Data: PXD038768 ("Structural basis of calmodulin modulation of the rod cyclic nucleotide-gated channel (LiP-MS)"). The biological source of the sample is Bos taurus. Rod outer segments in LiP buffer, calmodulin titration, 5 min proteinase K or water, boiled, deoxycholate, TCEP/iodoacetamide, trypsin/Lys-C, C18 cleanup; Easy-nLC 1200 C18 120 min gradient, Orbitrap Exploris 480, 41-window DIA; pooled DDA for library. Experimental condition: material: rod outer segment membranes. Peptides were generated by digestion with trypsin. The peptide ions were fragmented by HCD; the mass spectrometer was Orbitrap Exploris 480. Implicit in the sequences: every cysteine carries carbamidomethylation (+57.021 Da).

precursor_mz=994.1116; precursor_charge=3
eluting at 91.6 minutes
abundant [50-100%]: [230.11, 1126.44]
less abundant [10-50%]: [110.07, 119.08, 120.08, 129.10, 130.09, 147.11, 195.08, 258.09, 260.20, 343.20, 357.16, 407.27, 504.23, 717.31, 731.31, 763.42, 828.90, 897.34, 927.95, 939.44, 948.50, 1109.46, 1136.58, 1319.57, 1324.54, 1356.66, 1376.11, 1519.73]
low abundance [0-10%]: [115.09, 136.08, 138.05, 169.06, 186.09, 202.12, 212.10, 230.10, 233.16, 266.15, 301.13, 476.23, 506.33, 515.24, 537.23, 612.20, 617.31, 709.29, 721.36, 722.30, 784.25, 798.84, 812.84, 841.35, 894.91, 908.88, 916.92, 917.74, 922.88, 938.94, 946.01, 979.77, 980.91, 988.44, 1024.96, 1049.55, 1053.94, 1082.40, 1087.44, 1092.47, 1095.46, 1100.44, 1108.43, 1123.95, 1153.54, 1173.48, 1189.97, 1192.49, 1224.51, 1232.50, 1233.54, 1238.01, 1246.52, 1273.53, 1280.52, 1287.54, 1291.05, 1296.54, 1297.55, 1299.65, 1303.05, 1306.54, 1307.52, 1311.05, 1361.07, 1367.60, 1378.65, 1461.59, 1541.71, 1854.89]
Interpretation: TQLGDCSGIGDPTHYGYSTGQPCVFIK with a sodium ion in place of a proton (+21.982 Da) (unlocalised) (confidence 90%)
Taxon: Bos taurus; Measured neutral mass: 2979.313 Da
Peak labels:
immonium H	110.07
immonium F	120.08
y1-18	129.10
y1-17	130.09
immonium Y	136.08
y1	147.11
int GQ	186.09
a2	202.12
b2-18	212.10
int PC-28	230.10
b2	230.11
int PC	258.09
y2	260.20
int HY	301.13
b3	343.20
int PCV	357.16
y3	407.27
int PCVF	504.23
y4	506.33
b5	515.24
int PCVFI	617.31
b14-18^2	722.30
b14^2	731.31
y6	763.42
b15^2	812.84
y14^2	828.90
b16^2	841.35
y25^3	917.74
b17^2	922.88
y16^2	927.95
y8	948.50
parent-17^3	988.44
y18^2	1024.96
y9	1049.55
b11-18	1108.43
b21^2	1109.46
b11	1126.44
y10	1136.58
y21^2	1153.54
y22^2	1233.54
b23^2	1238.01
b24^2	1287.54
y23^2	1291.05
y11	1299.65
b13-18	1306.54
b13-17	1307.52
y24-17^2	1311.05
y24^2	1319.57
b13	1324.54
y12	1356.66
b25^2	1361.07
y25-17^2	1367.60
y25^2	1376.11
b14	1461.59
y13	1519.73
y16	1854.89